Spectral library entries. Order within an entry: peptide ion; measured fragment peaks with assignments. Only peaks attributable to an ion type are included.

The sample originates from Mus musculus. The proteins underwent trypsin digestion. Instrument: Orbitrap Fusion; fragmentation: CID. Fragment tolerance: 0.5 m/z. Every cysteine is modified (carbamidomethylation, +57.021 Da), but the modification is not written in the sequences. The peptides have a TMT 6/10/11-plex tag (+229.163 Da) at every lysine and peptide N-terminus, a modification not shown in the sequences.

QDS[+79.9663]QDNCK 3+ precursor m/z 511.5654
376.28 8 y1
377.29 2 y1 isotope
383.22 3 y4++
473.31 53 b2
474.29 2 b2 isotope
478.93 100 parent-H3PO4+++
505.54 10 parent-H2O+++
536.44 6 y2
579.49 11 b7++ or y7-H2O++
Conf.: 99%

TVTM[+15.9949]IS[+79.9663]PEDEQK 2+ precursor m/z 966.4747
633.58 9 y3
860.42 23 b6-H3PO4 or y5-NH3
877.37 4 y5
917.57 100 parent-H3PO4++
974.49 20 y6
1299.42 6 b9
1502.71 4 y10
Conf.: 90%
Close rivals: TVT[+79.9663]M[+15.9949]ISPEDEQK [5%]